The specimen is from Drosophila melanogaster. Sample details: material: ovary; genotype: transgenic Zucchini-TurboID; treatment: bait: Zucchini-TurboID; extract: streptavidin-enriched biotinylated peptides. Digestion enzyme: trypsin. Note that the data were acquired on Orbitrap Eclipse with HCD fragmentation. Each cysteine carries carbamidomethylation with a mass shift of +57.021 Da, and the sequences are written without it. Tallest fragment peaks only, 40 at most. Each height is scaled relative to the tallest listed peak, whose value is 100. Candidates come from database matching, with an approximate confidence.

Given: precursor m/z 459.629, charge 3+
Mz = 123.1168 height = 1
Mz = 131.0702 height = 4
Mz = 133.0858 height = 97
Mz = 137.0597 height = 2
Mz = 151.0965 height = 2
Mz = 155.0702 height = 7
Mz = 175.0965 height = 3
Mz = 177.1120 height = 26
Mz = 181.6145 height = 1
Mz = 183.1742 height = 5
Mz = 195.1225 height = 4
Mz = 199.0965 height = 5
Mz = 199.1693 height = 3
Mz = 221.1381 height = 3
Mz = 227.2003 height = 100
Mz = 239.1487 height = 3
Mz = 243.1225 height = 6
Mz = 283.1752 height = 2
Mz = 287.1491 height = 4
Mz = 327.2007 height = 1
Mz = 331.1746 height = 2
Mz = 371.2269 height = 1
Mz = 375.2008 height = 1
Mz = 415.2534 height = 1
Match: unassigned
Neutral mass: 1375.865 Da